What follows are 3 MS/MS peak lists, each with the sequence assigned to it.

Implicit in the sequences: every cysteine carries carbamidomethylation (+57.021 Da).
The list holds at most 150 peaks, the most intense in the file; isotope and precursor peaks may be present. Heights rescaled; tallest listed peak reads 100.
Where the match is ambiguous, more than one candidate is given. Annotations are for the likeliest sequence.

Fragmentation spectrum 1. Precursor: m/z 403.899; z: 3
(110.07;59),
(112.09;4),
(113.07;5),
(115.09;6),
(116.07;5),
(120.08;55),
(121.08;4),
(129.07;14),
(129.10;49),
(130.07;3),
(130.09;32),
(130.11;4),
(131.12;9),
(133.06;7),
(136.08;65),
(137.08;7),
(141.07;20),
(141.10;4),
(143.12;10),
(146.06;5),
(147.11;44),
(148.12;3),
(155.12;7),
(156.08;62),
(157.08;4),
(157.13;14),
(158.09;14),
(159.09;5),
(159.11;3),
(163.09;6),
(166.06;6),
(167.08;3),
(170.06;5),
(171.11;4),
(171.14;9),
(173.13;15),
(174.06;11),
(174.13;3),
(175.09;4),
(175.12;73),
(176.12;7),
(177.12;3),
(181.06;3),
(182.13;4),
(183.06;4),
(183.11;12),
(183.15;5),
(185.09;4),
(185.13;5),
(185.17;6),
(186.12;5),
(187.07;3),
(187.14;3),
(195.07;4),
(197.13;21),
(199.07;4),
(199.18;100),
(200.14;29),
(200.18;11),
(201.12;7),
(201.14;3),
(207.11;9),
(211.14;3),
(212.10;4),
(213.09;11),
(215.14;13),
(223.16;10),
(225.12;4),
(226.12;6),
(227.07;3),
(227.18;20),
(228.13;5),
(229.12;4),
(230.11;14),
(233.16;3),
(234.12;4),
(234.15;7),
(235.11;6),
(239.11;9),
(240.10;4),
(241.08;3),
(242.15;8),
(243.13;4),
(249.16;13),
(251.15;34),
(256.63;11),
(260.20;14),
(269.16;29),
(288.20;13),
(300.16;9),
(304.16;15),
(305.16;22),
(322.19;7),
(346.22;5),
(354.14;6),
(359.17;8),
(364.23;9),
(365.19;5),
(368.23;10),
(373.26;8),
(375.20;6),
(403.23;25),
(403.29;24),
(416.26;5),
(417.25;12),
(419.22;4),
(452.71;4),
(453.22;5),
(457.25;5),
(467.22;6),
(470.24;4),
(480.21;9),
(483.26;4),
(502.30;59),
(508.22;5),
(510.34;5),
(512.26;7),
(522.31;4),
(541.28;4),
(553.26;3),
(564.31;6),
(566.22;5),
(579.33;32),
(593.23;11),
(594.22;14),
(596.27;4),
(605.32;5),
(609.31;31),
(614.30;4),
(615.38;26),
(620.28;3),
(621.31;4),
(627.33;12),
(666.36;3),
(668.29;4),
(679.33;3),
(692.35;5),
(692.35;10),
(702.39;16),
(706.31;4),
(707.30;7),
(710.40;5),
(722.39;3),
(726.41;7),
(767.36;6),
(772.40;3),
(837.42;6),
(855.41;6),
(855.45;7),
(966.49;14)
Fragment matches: y1 at 147.11; y2 at 260.20; y3++ at 187.14; y4 at 510.34; y6 at 726.41; y7 at 855.45; b2 at 227.18; b7 at 837.42; y1-H2O at 129.10; y1-NH3 at 130.09; y7-H2O++ at 419.22; y8-NH3 at 966.49; y8-H2O++ at 483.26; a2 at 199.18; int HLL at 364.23; int SEHL at 467.22; imm H at 110.07; y1-H2O M+1 at 130.11; y1 M+1 at 148.12; a2 M+1 at 200.18
Assignment: LLQESEHLLK
Posterior probability: 0.99
Other possibilities: -
Observed mass: 1208.675 Da

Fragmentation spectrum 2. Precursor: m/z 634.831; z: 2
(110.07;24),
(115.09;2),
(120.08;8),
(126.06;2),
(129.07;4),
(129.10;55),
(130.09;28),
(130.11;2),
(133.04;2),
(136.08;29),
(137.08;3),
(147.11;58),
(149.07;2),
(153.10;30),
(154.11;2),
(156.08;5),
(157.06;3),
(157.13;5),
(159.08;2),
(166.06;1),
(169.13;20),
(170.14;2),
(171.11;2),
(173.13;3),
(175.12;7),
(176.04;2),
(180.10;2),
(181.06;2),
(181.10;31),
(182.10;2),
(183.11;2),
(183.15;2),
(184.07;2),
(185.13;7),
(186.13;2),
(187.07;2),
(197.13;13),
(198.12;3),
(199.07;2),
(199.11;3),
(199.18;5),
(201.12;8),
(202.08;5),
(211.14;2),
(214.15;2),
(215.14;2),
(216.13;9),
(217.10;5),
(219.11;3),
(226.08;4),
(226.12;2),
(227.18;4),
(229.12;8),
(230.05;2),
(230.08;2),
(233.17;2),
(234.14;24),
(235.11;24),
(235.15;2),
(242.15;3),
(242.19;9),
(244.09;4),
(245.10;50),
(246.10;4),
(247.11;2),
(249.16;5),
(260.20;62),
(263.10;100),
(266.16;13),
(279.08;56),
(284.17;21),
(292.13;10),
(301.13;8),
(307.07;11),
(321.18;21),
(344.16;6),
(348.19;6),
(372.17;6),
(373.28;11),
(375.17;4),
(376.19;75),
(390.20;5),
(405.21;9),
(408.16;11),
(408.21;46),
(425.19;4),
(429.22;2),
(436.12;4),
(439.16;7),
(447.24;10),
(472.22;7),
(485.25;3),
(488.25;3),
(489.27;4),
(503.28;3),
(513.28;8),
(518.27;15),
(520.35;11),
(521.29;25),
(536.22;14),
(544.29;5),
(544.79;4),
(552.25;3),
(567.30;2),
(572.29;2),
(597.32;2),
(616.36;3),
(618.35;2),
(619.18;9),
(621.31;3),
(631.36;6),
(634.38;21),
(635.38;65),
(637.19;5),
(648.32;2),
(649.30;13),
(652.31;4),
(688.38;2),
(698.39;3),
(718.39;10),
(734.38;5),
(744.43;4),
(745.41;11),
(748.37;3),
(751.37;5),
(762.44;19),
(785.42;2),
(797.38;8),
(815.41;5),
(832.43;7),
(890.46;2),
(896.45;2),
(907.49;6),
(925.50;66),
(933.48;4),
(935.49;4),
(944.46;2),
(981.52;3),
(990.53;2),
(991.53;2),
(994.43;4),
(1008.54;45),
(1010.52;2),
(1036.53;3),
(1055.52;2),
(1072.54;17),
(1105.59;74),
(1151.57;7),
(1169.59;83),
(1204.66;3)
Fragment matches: y1 at 147.11; y2 at 234.14; y3 at 321.18; y4 at 408.21; y5 at 521.29; y7 at 762.44; y8 at 925.50; y9 at 1072.54; y10 at 1169.59; b2 at 197.13; b3 at 344.16; b6 at 748.37; y1-H2O at 129.10; y1-NH3 at 130.09; y2-H2O at 216.13; y4-H2O at 390.20; y5-H2O at 503.28; y6-H2O at 616.36; y7-H2O at 744.43; y7-NH3 at 745.41; y8-H2O at 907.49; y9-CH4SO at 1008.54; y10-CH4SO at 1105.59; y10-H2O at 1151.57; a2 at 169.13; int YQL at 405.21; int PM[Oxidation]Y at 408.16; int M[Oxidation]YQ at 439.16; int PM[Oxidation]YQ at 536.22; int M[Oxidation]YQL at 552.25; int PM[Oxidation]YQL at 649.30; imm Y at 136.08; y1-H2O M+1 at 130.11; imm Y M+1 at 137.08; a2 M+1 at 170.14; y2 M+1 at 235.15
Assignment: VPM[Oxidation]YQLLSSSK
Posterior probability: 0.99
Other possibilities: -
Observed mass: 1267.647 Da

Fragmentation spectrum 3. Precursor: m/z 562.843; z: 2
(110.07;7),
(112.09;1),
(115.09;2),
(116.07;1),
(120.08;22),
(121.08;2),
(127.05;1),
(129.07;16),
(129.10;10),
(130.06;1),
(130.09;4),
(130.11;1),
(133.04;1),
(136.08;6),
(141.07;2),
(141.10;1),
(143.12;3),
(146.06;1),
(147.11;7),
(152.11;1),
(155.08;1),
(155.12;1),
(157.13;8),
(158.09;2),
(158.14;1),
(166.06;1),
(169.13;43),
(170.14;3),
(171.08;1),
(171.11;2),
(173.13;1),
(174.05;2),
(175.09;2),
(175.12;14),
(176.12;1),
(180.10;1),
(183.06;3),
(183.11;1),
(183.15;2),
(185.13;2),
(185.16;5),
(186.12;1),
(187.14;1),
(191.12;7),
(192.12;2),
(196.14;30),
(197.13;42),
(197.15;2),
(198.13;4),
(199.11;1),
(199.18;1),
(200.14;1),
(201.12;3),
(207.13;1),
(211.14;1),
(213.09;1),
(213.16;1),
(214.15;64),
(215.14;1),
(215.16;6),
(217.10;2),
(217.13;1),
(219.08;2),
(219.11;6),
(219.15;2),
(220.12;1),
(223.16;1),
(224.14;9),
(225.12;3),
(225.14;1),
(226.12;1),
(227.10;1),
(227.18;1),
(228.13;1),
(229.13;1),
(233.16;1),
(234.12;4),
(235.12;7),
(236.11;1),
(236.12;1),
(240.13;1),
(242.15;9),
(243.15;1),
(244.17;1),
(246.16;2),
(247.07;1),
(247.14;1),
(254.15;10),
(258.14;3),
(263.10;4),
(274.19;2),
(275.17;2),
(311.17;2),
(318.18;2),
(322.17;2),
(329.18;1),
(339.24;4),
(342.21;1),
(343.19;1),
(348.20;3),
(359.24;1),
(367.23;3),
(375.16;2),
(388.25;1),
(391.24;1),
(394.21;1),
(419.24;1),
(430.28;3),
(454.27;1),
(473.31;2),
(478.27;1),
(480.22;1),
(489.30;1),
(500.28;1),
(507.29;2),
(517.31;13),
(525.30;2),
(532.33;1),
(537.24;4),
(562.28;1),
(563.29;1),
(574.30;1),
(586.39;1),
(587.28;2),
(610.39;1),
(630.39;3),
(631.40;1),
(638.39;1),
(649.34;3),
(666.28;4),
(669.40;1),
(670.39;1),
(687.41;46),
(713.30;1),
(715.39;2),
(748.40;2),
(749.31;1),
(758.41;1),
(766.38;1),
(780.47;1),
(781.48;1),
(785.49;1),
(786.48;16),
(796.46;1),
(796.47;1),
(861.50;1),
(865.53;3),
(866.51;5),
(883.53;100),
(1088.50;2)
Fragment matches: y1 at 175.12; y2 at 246.16; y3 at 359.24; y4 at 430.28; y5 at 517.31; y6 at 630.39; y7 at 687.41; y8 at 786.48; y9 at 883.53; b2 at 242.15; y1-NH3 at 158.09; y2-NH3 at 229.13; y3-NH3 at 342.21; y5-NH3 at 500.28; y7-H2O at 669.40; y7-NH3 at 670.39; y9-H2O at 865.53; y9-NH3 at 866.51; b2-H2O at 224.14; b2-NH3 at 225.12; b3-NH3 at 322.17; b5-NH3 at 478.27; a2 at 214.15; int GL-CO at 143.12; int AL-CO at 157.13; int PV-CO at 169.13; int GL at 171.11; int LS-CO at 173.13; int LS-H2O at 183.11; int IP-CO at 183.15; int AL at 185.13; int PV at 197.13; int LS at 201.12; int IP at 211.14; int GLS-H2O at 240.13; int PVG at 254.15; int GLS at 258.14; int GLSA at 329.18; int SALA at 343.19; int IPVG at 367.23; int PVGLS at 454.27; int PVGLSA at 525.30; imm R-NH3 at 112.09; int AL-CO M+1 at 158.14; int PV-CO M+1 at 170.14; y1 M+1 at 176.12; int PV M+1 at 198.13; a2 M+1 at 215.16; b2-H2O M+1 at 225.14; b2 M+1 at 243.15
Assignment: QIPVGLSALAR
Posterior probability: 0.99
Other possibilities: -
Observed mass: 1123.671 Da

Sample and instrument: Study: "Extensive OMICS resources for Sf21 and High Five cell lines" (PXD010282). Species in the dataset: Spodoptera frugiperda and Trichoplusia ni. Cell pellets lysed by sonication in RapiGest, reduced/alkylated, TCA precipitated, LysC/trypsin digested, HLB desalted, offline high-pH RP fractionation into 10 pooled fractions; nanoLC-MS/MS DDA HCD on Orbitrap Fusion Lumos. Digestion of the proteins employed trypsin. Note that fragments of known charge are reported as if singly charged.